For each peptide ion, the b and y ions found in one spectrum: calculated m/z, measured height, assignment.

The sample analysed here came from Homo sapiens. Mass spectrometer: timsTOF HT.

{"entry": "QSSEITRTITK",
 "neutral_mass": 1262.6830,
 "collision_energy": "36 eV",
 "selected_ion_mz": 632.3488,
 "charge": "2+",
 "mz": [832.525, 1048.600, 1135.632, 462.292, 961.568, 719.441, 802.405],
 "intensity": [100, 87, 69, 65, 61, 56, 44],
 "ann": ["y7", "y9", "y10", "y4", "y8", "y6", "b7"]}

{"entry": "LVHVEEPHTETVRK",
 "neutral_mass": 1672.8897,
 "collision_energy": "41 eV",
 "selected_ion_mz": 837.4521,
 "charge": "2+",
 "mz": [402.282, 350.219, 449.287, 1225.617, 967.532, 707.372, 870.479, 941.484, 733.420, 1096.575, 1461.745, 632.373, 1324.686, 1042.532, 503.330, 578.330],
 "intensity": [100, 98, 75, 72, 62, 61, 56, 51, 49, 45, 45, 41, 40, 39, 32, 32],
 "ann": ["y3", "b3", "b4", "y10", "y8", "b6", "y7", "b8", "y6", "y9", "y12", "y5", "y11", "b9", "y4", "b5"]}

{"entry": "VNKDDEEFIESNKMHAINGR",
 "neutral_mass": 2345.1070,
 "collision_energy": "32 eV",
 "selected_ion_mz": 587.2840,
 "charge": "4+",
 "mz": [685.354, 399.706, 459.267, 667.363, 628.812, 798.404, 530.305, 489.214, 572.267, 564.291, 926.499, 346.183, 457.241, 758.888, 830.353, 701.310, 1369.700, 977.421, 1256.616, 944.431, 1040.542],
 "intensity": [100, 78, 77, 73, 67, 62, 51, 46, 45, 42, 41, 38, 37, 34, 34, 30, 27, 27, 27, 25, 18],
 "ann": ["y12(2+)", "y7(2+)", "y4", "y6", "y11(2+)", "y7", "y5", "b8(2+)", "b5", "y10(2+)", "y8", "y3", "b4", "y13(2+)", "b7", "b6", "y12", "b8", "y11", "b16(2+)", "y9"]}

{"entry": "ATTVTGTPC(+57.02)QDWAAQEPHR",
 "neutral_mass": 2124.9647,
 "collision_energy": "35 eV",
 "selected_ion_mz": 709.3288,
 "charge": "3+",
 "mz": [747.831, 877.389, 699.304, 409.231, 808.406, 1109.512, 333.670, 619.289, 977.447, 994.485, 538.273, 474.256, 274.140, 737.369, 632.325, 926.923, 889.408, 373.208, 531.277, 798.355, 1494.654, 826.865, 666.332, 1237.571, 312.178, 497.746, 1132.494, 1397.602],
 "intensity": [100, 68, 67, 55, 53, 40, 33, 31, 30, 30, 28, 25, 25, 23, 22, 21, 19, 17, 17, 16, 16, 14, 13, 13, 13, 12, 12, 11],
 "ann": ["y12(2+)", "y15(2+)", "y11(2+)", "y3", "y7", "y9", "y5(2+)", "y10(2+)", "y17(2+)", "y8", "y4", "b5", "b3", "y6", "b7", "y16(2+)", "b9", "b4", "b6", "y13(2+)", "y12", "y14(2+)", "y5", "y10", "y2", "y8(2+)", "b11", "y11"]}

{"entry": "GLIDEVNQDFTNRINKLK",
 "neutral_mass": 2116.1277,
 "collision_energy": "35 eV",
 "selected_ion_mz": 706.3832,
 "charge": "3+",
 "mz": [974.018, 917.476, 688.886, 859.963, 986.611, 745.907, 399.224, 528.266, 795.442, 388.292, 502.335],
 "intensity": [100, 95, 72, 72, 65, 63, 58, 41, 41, 37, 23],
 "ann": ["y16(2+)", "y15(2+)", "y11(2+)", "y14(2+)", "y8", "y12(2+)", "b4", "b5", "y13(2+)", "y3", "y4"]}

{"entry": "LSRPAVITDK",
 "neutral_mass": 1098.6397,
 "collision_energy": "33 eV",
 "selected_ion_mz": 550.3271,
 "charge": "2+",
 "mz": [262.140, 525.314, 953.541, 624.383, 357.224, 363.187, 737.467, 476.271, 743.430, 838.515, 899.531],
 "intensity": [100, 65, 56, 46, 42, 42, 25, 23, 23, 23, 20],
 "ann": ["y2", "b5", "b9", "b6", "b3", "y3", "b7", "y4", "y7", "b8", "y8"]}

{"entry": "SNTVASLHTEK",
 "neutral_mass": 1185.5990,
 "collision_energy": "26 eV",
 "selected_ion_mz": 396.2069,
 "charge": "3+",
 "mz": [442.745, 514.262, 714.378, 884.484, 785.415, 627.346],
 "intensity": [100, 97, 84, 68, 65, 63],
 "ann": ["y8(2+)", "y4", "y6", "y8", "y7", "y5"]}

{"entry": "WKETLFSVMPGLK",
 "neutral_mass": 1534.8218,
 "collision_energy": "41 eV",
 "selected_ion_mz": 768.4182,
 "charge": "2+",
 "mz": [444.224, 644.380, 414.271, 1092.612, 315.182, 1122.565, 1221.655, 991.565, 892.456, 805.424, 991.525, 731.412, 545.312, 658.356, 878.480],
 "intensity": [100, 81, 71, 60, 58, 50, 50, 49, 42, 39, 35, 33, 32, 29, 20],
 "ann": ["b3", "y6", "y4", "y10", "b2", "b9", "y11", "y9", "b7", "b6", "b8", "y7", "y5", "b5", "y8"]}

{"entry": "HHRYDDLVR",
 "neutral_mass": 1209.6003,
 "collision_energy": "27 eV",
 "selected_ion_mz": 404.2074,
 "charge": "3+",
 "mz": [537.278, 274.187, 468.749, 937.427, 824.343, 502.298, 780.389, 617.325],
 "intensity": [100, 83, 79, 48, 42, 41, 41, 38],
 "ann": ["y8(2+)", "y2", "y7(2+)", "b7", "b6", "y4", "y6", "y5"]}